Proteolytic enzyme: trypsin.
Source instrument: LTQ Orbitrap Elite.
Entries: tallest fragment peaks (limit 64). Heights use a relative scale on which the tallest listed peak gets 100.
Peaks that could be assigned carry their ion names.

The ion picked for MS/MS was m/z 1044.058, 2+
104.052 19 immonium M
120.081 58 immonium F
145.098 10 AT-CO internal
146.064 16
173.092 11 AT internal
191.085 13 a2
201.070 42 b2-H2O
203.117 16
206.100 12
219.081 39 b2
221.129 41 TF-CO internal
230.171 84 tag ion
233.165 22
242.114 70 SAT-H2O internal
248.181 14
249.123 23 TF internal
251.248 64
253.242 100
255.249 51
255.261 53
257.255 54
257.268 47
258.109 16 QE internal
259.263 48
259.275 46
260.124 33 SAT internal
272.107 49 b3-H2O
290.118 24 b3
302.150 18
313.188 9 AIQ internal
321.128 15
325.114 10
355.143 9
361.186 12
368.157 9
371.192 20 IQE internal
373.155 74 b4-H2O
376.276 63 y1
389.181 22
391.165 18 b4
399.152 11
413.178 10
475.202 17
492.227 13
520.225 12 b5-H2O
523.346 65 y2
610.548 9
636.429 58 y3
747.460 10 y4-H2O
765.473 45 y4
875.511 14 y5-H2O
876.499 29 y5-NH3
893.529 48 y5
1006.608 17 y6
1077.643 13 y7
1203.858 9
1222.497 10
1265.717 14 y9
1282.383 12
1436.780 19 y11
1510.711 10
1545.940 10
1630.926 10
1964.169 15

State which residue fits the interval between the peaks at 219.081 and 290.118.
Gap of 71.037 observed, consistent with residue mass 71.037 for alanine (A).

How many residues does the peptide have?
17 residues long.

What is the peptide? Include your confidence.
MSATFIGNSTAIQELFK[TMT6plex]
P(correct): 90%
Close rivals: MSATFIGNSTAIQEIFK[TMT6plex] [10%]

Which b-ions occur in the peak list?
b2, b3 and b4.

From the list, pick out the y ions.
y1, y2, y3, y4, y5, y6, y7, y9 and y11.

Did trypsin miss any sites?
No, none.